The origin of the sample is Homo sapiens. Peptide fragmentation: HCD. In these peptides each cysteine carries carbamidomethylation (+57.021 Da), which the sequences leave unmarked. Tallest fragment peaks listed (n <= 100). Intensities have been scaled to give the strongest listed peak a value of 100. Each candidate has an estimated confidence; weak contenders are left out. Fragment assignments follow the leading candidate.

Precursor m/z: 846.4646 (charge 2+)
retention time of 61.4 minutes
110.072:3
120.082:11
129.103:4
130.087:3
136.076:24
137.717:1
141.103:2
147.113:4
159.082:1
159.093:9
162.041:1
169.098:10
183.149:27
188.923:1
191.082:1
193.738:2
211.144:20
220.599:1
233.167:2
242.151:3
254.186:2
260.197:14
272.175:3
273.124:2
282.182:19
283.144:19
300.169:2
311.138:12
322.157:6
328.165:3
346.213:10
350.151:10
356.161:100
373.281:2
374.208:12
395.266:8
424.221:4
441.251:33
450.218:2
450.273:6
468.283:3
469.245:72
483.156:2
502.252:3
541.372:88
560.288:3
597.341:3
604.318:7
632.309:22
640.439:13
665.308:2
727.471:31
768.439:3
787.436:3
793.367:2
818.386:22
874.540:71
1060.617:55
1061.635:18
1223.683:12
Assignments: 147.113: y1+ +K, 260.197: y2+ +L, 373.281: y3+ +I, 541.372: y5+ +PA, 640.439: y6+ +V, 727.471: y7+ +S, 874.540: y8+ +F, 1060.617: y9+ +W, 1223.683: y10+ +Y, 356.161: b3+ +[Gln->pyro-Glu]-QFP, 469.245: b4+ +L, 632.309: b5+ +Y, 818.386: b6+ +W, 129.103: y1-H2O+, 130.087: y1-NH3+, 328.165: a3+, 441.251: a4+, 141.103: PA-CO internal, 169.098: PA internal, 183.149: PL-CO internal, 211.144: PL internal, 282.182: PAI internal, 322.157: YW-CO internal, 350.151: YW internal, 374.208: PLY internal, 395.266: PAIL internal, 560.288: PLYW internal, 120.082: imm. F, 136.076: imm. Y, 159.093: imm. W
Candidates:
1. [Gln->pyro-Glu]-QFPLYWFSVPAILK (99%)
Mods: cyclisation to pyroglutamate on the N-terminus
Molecular formula: C88H122N16O18
Calculated mass: 1690.9123 Da
Error: +1.4 ppm
Share of listed intensity explained: 85%
Bonds covered: 10 of 13